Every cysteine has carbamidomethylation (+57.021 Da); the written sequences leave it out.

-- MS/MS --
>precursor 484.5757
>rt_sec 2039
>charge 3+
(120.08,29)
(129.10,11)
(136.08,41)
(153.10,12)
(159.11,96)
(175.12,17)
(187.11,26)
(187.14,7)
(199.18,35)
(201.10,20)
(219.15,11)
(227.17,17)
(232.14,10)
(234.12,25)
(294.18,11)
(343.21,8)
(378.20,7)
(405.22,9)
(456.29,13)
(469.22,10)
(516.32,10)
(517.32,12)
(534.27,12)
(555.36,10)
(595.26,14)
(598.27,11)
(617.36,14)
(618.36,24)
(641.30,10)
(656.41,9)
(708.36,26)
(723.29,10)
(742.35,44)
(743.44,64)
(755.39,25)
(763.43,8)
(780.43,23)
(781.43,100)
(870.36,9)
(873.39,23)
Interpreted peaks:
175.12	y1
598.27	y4
755.39	b6
378.20	b6(2+)
405.22	y3-64
120.08	imm(F)
Candidate: CLRPLDVEFM[Oxidation]R
Est. probability: 0.70
Measured neutral mass: 1450.705 Da

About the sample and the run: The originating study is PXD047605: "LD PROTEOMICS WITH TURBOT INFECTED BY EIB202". This sample is of Scophthalmus maximus origin. The protease used was trypsin. Fragmentation was carried out by HCD, with Q Exactive HF as the instrument.